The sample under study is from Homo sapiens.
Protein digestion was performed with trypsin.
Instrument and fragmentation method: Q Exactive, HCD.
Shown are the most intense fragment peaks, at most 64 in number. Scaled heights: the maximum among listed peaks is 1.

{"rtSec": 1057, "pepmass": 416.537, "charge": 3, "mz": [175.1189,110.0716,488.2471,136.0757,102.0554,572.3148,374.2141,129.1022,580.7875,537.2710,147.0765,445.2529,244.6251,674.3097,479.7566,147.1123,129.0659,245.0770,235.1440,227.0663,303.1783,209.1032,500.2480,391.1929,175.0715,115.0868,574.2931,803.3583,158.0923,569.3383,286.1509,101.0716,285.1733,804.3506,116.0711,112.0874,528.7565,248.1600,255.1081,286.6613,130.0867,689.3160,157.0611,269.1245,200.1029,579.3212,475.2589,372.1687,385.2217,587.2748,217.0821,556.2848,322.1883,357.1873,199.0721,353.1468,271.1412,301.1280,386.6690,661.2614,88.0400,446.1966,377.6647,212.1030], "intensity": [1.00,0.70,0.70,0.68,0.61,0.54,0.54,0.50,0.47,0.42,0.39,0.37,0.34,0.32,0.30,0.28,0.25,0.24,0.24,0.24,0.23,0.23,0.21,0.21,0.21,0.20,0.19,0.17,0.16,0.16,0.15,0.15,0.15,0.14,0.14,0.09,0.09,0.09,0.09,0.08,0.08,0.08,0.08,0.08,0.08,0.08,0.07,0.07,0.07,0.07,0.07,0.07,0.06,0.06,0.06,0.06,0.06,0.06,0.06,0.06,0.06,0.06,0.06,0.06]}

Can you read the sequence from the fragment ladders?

The neutral mass of the precursor (m/z 416.537, 3+) is 1246.589 Da.

Reading from the C-terminal end, the y series starts at water plus a proton (19.018):
y1 175.1189: +156.1011 = R
y2 303.1783: +128.0594 = Q
y3 374.2141: +71.0358 = A
y4 445.2529: +71.0388 = A
y5 574.2931: +129.0402 = E
y6 689.3160: +115.0229 = D
Subtracting the last y ion from MH+: 558.28 = a gap of unknown composition

b series, reading in from the N-terminus, initial value a proton (1.007):
b2 175.0715: +174.0642 = tentatively S + S
b4 446.1966: +271.1251 = perhaps D + R (order unknown)
b6 674.3097: +228.1131 = perhaps D + L/I, or E + V, or M + P (order unknown)
b7 803.3583: +129.0486 = E

The complement of y 689.3160 lies 113.09 from b 446.1966: L/I

So far the sequence reads [gap 174.0642][gap 271.1251]LDEAAQR, with masses in place of the unread parts. Any L could be I.

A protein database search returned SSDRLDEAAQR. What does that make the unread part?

174.0642 = SS (calculated 174.064)
271.1251 = DR (calculated 271.128)
Peptide mass: 1246.590 Da (calculated).

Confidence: 99%
Labelled peaks:
ion	m/z
D immonium	88.0400
Q immonium	101.0716
E immonium	102.0554
R-NH3 immonium	112.0874
a2+	147.0765
b2-H2O+	157.0611
y1-NH3+	158.0923
b2+	175.0715
y1+	175.1189
b5-H2O++	271.1412
y2-NH3+	286.1509
y2+	303.1783
y3-NH3+	357.1873
y3+	374.2141
int. DRL	385.2217
y4+	445.2529
b4+	446.1966
y8++	479.7566
int. DRLD	500.2480
y9-NH3++	528.7565
y9++	537.2710
y5-H2O+	556.2848
y5+	574.2931
y10++	580.7875
b6+	674.3097
y6+	689.3160
b7+	803.3583